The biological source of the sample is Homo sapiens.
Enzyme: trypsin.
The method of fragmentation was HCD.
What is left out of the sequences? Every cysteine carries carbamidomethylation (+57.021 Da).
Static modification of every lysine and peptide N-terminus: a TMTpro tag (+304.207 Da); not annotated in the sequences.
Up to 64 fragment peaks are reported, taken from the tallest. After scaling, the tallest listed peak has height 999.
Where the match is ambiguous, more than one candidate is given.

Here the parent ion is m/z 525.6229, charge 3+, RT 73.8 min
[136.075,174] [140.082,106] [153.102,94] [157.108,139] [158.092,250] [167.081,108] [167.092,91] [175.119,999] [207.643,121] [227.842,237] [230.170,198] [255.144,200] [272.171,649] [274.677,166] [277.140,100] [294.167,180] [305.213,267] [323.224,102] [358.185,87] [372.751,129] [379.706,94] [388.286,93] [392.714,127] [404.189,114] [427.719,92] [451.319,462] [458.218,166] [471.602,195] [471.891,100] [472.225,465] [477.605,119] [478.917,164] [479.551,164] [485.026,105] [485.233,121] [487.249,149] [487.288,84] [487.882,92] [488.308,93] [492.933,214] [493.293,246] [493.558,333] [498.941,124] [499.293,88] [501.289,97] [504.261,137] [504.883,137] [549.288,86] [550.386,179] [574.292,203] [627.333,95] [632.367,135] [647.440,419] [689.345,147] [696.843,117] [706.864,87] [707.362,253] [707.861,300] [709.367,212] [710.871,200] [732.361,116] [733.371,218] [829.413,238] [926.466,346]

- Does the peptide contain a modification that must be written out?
  No, none to report.

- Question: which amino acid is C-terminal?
  Arginine, R.

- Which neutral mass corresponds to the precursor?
  1573.847 Da = 3 × (m/z − 1.00728).

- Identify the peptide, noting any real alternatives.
    SRTPPSAPSQSR (prob. 99%)

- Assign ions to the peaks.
  * 157.108 = y1-H2O
* 158.092 = y1-NH3
* 175.119 = y1
* 274.677 = b2^2
* 305.213 = cleaved tag
* 501.289 = b7^2
* 574.292 = y5
* 632.367 = b3-NH3
* 732.361 = y7
* 829.413 = y8
* 926.466 = y9

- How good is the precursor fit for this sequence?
  Since the calculated m/z is 525.6238, the error works out to -1.8 ppm.